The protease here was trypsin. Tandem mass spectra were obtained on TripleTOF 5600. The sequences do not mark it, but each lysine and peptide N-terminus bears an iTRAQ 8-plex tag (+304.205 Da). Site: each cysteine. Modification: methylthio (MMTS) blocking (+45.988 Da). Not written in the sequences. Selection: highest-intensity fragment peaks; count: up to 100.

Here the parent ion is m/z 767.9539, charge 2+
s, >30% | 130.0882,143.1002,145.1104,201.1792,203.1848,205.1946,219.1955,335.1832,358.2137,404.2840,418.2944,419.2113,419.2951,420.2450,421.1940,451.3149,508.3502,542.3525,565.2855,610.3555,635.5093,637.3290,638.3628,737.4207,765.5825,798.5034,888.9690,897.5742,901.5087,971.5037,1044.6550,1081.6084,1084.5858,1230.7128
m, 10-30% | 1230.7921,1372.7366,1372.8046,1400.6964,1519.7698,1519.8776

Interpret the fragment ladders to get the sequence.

The precursor's neutral mass is 1533.893 Da, given m/z 767.9539 and charge 2+.

y ions in order from the C-terminus, measured from water plus a proton (19.018):
y1 451.3149: +432.2971 = K(+304.21)
y ion 798.5034: +347.1885 = an unread stretch
y ion 897.5742: +99.0708 = V
y ion 1044.6550: +147.0808 = F
Delta mass, final y ion to intact peptide (MH+): 490.25 = an unread stretch

b series, read from the N-terminus, starting from a proton (1.007):
b1 420.2450: +419.2377 = D with the terminal +304.21
b ion 737.4207: +317.1757 = an unread stretch
b ion 971.5037: +234.0830 = a gap consistent with A + Y, or F + S, or M(+15.99) + S
b ion 1084.5858: +113.0821 = L/I
Going from the last b ion to the whole peptide (MH+ minus water): 432.30 = K(+304.21)

Between the cleavages of b 420.2450 and y 1044.6550, by the precursor mass: 71.01 = A

Partial sequence: DAFV[234.0830 Da]LK. I and L are not distinguished.

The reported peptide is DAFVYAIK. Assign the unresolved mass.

234.0830 = YA (calculated 234.100)
Calculated mass 1533.902 Da; observed 1533.893 Da.

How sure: 99%
Peak annotations:
mz,ion
451.3149,y1
798.5034,y4
897.5742,y5
1044.6550,y6
420.2450,b1
737.4207,b4
971.5037,b6
1084.5858,b7
610.3555,a3